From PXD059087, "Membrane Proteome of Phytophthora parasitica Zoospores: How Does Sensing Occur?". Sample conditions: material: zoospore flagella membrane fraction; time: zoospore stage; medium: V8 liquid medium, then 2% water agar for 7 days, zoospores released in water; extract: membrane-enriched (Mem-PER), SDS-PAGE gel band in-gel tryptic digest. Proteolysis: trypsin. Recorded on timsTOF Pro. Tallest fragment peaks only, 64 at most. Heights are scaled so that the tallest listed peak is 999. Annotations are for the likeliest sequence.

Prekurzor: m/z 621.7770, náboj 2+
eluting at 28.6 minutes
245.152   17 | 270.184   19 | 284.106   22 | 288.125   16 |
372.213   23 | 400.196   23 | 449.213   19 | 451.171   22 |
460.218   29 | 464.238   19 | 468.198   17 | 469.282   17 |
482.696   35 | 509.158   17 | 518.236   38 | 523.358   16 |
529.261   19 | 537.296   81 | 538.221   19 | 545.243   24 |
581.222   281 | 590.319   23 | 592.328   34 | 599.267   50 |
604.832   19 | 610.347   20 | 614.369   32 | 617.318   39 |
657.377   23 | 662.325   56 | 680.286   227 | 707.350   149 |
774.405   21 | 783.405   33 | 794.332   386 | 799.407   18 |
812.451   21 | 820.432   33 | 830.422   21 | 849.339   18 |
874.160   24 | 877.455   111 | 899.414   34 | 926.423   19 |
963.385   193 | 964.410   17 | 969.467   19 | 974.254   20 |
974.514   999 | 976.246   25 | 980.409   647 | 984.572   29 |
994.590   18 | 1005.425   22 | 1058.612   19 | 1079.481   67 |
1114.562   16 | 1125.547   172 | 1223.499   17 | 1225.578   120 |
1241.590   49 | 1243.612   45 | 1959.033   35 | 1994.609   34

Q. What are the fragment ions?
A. y4 581.222; y5 680.286; y6 794.332; y7 980.409; y8 1079.481; b3 449.213; b5 662.325; y7-NH3 963.385; b4-H2O 545.243; int. VWN 400.196

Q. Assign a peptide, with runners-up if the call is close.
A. YVWNVMC[Carbamidomethyl]DR - very high

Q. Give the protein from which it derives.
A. Uncharacterized protein (L914_06755, W2NJQ9), residues 280 to 288 (not unique: other genes encoding it, 3).

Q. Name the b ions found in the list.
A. b3 and b5.

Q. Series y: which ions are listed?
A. y4, y5, y6, y7 and y8.